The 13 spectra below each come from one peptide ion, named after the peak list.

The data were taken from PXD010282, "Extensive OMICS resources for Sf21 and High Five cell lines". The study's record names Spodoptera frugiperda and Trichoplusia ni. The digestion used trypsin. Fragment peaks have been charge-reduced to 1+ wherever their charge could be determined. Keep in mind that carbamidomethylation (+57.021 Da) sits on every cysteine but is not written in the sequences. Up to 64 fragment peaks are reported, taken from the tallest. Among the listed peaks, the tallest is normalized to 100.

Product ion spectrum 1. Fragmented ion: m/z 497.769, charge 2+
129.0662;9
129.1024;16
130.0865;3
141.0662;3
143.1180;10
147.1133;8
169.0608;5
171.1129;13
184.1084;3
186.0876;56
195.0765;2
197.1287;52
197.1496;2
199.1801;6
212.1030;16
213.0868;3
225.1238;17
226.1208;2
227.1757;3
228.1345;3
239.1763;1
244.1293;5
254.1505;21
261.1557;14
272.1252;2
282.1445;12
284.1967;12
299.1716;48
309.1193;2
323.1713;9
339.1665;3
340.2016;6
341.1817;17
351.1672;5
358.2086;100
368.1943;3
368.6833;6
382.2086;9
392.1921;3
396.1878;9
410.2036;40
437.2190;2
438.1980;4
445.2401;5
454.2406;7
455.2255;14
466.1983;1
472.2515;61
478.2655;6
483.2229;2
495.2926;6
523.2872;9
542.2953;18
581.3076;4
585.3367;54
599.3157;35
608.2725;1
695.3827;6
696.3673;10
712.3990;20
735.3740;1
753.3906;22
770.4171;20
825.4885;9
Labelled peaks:
m/z 147.11: y1
m/z 261.16: y2
m/z 358.21: y3
m/z 472.25: y4
m/z 585.34: y5
m/z 770.42: y7
m/z 225.12: b2
m/z 282.14: b3
m/z 410.20: b4
m/z 523.29: b5
m/z 129.10: y1-H2O
m/z 130.09: y1-NH3
m/z 244.13: y2-NH3
m/z 341.18: y3-NH3
m/z 454.24: y4-H2O
m/z 455.23: y4-NH3
m/z 696.37: y6-NH3
m/z 753.39: y7-NH3
m/z 392.19: b4-H2O
m/z 197.13: a2
m/z 254.15: a3
m/z 382.21: a4
m/z 495.29: a5
m/z 143.12: int IG-CO
m/z 171.11: int IG
m/z 184.11: int NP-CO
m/z 186.09: int GQ
m/z 212.10: int NP
m/z 228.13: int IN
m/z 299.17: int IGQ
Best candidate: (-17.03)-QIGQINPNK [0.99]

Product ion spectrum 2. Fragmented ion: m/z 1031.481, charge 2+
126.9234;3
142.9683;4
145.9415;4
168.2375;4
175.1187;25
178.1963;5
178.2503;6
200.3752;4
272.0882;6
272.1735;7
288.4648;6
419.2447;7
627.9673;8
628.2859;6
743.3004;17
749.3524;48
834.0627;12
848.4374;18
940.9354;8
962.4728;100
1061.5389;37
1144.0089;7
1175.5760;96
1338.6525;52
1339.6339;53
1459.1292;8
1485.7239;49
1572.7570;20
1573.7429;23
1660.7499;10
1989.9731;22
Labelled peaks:
m/z 175.12: y1
m/z 419.24: y3
m/z 749.35: y6
m/z 848.44: y7
m/z 962.47: y8
m/z 1061.54: y9
m/z 1175.58: y10
m/z 1338.65: y11
m/z 1485.72: y12
m/z 1572.76: y13
Best candidate: LSDSSSFYNVNVSNEMLR [0.99]

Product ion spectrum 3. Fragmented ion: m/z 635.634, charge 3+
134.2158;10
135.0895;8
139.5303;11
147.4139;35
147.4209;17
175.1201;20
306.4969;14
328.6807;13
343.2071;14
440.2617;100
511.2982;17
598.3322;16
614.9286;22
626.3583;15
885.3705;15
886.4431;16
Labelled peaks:
m/z 175.12: y1
m/z 343.21: y3
m/z 440.26: y4
m/z 511.30: y5
m/z 598.33: y6
m/z 886.44: y9
Best candidate: LGSESSELSESSNSAPPAR [0.90]

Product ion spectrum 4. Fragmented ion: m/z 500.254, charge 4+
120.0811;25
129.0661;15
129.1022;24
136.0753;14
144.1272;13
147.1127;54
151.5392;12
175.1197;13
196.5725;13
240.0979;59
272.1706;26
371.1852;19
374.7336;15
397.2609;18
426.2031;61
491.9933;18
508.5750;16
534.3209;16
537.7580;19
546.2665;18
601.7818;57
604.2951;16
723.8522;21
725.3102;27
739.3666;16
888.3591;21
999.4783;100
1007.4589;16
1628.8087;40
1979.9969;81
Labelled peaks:
m/z 147.11: y1
m/z 397.26: y3
m/z 534.32: y4
m/z 1628.81: y13
m/z 129.10: y1-H2O
m/z 240.10: b2-NH3
m/z 537.76: b9-H2O++
m/z 601.78: b10-H2O++
m/z 723.85: b12-H2O++
Best candidate: QQLAQEHEQQLMHHLK [0.90]

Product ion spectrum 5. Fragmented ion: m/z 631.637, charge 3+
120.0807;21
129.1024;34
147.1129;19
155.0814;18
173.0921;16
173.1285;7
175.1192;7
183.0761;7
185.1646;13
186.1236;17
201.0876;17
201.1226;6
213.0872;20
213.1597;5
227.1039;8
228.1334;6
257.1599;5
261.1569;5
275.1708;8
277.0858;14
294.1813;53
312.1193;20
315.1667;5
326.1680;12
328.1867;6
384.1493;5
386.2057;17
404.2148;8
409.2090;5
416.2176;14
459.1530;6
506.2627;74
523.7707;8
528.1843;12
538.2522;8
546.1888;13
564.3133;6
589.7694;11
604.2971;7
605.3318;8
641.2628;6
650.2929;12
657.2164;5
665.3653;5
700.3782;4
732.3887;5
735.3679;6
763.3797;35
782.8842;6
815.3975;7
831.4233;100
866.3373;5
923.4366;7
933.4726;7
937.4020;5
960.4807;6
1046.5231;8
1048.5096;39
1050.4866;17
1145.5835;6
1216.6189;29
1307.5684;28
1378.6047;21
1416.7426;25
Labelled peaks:
m/z 147.11: y1
m/z 294.18: y2
m/z 409.21: y3
m/z 506.26: y4
m/z 605.33: y5
m/z 831.42: y7
m/z 416.22: y7++
m/z 960.48: y8
m/z 1145.58: y10
m/z 1216.62: y11
m/z 665.37: y12++
m/z 1416.74: y13
m/z 201.09: b2
m/z 129.10: y1-H2O
m/z 183.08: b2-H2O
m/z 312.12: b3-H2O
m/z 459.15: b4-H2O
m/z 546.19: b5-H2O
m/z 173.09: a2
m/z 173.13: int SL-CO
m/z 186.12: int GK
m/z 201.12: int SL
m/z 213.09: int PD
m/z 227.10: int EP
m/z 257.16: int AGK
m/z 277.09: int EM(+15.99)
m/z 315.17: int GKE
m/z 386.21: int AGKE
m/z 538.25: int PEVPD
m/z 120.08: imm(F)
Best candidate: EAEM(+15.99)SLAGKEPEVPDFK [0.99]

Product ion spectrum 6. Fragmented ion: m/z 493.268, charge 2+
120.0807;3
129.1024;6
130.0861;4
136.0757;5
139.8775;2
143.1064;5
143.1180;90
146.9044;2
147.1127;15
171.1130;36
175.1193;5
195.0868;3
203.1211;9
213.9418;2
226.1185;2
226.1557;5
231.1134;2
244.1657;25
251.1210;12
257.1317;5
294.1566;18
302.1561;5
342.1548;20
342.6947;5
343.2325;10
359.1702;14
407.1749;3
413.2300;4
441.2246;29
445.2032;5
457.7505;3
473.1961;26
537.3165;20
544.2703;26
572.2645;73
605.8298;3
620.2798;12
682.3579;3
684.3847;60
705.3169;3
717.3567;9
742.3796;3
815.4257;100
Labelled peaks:
m/z 147.11: y1
m/z 244.17: y2
m/z 343.23: y3
m/z 537.32: y5
m/z 684.38: y6
m/z 342.69: y6++
m/z 815.43: y7
m/z 457.75: y8++
m/z 171.11: b2
m/z 302.16: b3
m/z 742.38: b7
m/z 129.10: y1-H2O
m/z 130.09: y1-NH3
m/z 226.16: y2-H2O
m/z 143.12: a2
m/z 195.09: int GH
m/z 294.16: int GHV
m/z 342.15: int FGH
m/z 441.22: int FGHV
m/z 473.20: int MFGH
m/z 120.08: imm(F)
Best candidate: AVMFGHVPK [0.99]

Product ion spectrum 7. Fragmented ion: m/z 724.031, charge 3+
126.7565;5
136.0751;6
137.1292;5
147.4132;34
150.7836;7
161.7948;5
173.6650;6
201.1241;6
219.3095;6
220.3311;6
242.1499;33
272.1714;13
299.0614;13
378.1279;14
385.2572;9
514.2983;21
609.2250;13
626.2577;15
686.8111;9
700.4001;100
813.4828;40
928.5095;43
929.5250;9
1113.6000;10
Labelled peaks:
m/z 272.17: y2
m/z 385.26: y3
m/z 514.30: y4
m/z 700.40: y6
m/z 813.48: y7
m/z 928.51: y8
m/z 1113.60: y10
m/z 242.15: b2
m/z 201.12: int IS
m/z 378.13: int FDD
Best candidate: LQFDDLPNNGQDISVELPR [0.90]

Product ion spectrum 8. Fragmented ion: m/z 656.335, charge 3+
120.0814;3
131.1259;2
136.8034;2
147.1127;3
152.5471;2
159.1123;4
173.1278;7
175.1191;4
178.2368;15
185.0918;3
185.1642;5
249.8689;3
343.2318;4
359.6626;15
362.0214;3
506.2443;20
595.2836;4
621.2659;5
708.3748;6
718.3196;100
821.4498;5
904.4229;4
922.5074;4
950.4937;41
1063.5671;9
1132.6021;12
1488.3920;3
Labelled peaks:
m/z 175.12: y1
m/z 506.24: y4
m/z 621.27: y5
m/z 718.32: y6
m/z 359.66: y6++
m/z 904.42: y8
m/z 595.28: b6
m/z 708.37: b7
m/z 821.45: b8
m/z 950.49: b9
m/z 1063.57: b10
m/z 1132.60: b11-H2O
m/z 159.11: a2
Best candidate: SVAAHELLEISVPDMAER [0.99]

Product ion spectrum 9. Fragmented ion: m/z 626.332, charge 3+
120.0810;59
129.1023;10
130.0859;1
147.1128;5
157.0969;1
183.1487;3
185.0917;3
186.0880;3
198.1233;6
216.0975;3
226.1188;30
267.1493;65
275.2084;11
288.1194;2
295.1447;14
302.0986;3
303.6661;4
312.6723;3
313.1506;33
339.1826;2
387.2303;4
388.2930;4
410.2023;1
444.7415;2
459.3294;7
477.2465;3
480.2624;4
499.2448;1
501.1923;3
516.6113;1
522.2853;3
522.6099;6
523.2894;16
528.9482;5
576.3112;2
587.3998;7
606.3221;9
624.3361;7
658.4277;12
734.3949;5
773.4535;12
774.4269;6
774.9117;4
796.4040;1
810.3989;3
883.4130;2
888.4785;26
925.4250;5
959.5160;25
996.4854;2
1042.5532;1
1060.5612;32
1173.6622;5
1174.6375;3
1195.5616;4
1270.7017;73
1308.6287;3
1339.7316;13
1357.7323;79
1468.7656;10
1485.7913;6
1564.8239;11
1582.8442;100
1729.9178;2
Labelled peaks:
m/z 147.11: y1
m/z 275.21: y2
m/z 388.29: y3
m/z 459.33: y4
m/z 658.43: y6
m/z 773.45: y7
m/z 387.23: y7++
m/z 888.48: y8
m/z 444.74: y8++
m/z 959.52: y9
m/z 480.26: y9++
m/z 1060.56: y10
m/z 1270.70: y12
m/z 1357.73: y13
m/z 1485.79: y14
m/z 1582.84: y15
m/z 1729.92: y16
m/z 295.14: b2
m/z 129.10: y1-H2O
m/z 130.09: y1-NH3
m/z 1042.55: y10-H2O
m/z 1339.73: y13-H2O
m/z 1468.77: y14-NH3
m/z 734.39: y14-H2O++
m/z 1564.82: y15-H2O
m/z 267.15: a2
m/z 157.10: int SP-CO
m/z 185.09: int SP
m/z 198.12: int PQ-CO
m/z 216.10: int QS
m/z 226.12: int PQ
m/z 288.12: int TAD
m/z 302.10: int ADD
m/z 313.15: int PQS
m/z 410.20: int PQSP
m/z 523.29: int PQSPL
m/z 624.34: int PQSPLT
m/z 120.08: imm(F)
Best candidate: FFPQSPLTADDAQAIKK [0.99]

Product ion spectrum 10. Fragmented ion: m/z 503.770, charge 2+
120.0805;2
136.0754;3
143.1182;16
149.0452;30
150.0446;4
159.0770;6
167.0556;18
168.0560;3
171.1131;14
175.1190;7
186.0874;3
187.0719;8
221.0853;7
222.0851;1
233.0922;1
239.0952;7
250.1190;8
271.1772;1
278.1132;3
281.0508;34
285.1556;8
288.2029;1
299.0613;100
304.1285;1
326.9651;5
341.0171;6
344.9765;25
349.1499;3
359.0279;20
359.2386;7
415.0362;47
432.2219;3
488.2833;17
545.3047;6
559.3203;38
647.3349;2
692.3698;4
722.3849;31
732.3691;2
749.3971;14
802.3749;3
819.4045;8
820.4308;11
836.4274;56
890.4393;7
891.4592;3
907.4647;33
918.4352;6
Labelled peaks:
m/z 175.12: y1
m/z 288.20: y2
m/z 359.24: y3
m/z 488.28: y4
m/z 559.32: y5
m/z 722.38: y6
m/z 836.43: y7
m/z 907.46: y8
m/z 171.11: b2
m/z 285.16: b3
m/z 271.18: y2-NH3
m/z 819.40: y7-NH3
m/z 890.44: y8-NH3
m/z 143.12: a2
m/z 349.15: int ANY
m/z 136.08: imm(Y)
Best candidate: VANYAEALR [0.99]

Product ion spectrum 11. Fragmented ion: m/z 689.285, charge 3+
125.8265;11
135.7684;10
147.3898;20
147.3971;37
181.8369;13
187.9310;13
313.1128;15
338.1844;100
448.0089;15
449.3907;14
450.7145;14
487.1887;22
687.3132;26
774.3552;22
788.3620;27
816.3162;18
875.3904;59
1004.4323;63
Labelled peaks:
m/z 338.18: y2
m/z 687.31: y5
m/z 788.36: y6
m/z 875.39: y7
m/z 1004.43: y8
m/z 487.19: b9-H2O++
Best candidate: NHDGYTSDTAESTSFDYR [0.90]

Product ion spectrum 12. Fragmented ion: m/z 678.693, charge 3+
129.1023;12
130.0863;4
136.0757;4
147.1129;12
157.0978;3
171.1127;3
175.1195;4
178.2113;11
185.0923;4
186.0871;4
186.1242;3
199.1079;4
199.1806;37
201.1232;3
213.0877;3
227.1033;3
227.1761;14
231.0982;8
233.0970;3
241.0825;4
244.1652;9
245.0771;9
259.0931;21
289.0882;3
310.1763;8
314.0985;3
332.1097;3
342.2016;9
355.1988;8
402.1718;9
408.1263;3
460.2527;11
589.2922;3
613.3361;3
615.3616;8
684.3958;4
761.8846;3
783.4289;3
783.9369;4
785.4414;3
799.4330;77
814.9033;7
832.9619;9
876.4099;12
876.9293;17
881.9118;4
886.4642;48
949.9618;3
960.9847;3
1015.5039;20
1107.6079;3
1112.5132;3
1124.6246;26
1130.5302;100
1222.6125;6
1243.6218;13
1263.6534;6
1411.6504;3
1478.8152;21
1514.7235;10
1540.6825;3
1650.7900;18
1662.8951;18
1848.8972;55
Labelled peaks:
m/z 147.11: y1
m/z 244.17: y2
m/z 684.40: y6
m/z 785.44: y7
m/z 1124.62: y10
m/z 1478.82: y13
m/z 783.43: y14++
m/z 1662.90: y15
m/z 259.09: b2
m/z 129.10: y1-H2O
m/z 130.09: y1-NH3
m/z 1107.61: y10-NH3
m/z 241.08: b2-H2O
m/z 231.10: a2
m/z 783.94: y14++ isotope
Best candidate: EEIPSPEKPLETPLETPK [0.99]

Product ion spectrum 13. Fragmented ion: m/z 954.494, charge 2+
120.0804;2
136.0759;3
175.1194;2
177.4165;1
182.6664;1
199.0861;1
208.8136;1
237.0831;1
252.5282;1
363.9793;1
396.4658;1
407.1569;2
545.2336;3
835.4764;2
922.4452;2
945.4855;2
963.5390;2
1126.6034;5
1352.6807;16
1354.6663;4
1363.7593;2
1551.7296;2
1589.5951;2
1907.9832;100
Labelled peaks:
m/z 175.12: y1
m/z 835.48: y7
m/z 963.54: y8
m/z 1363.76: y12
m/z 545.23: b5
m/z 945.49: precursor-H2O++
m/z 1907.98: precursor
m/z 136.08: imm(Y)
Best candidate: ARDSDSSLLQYLALAER [0.90]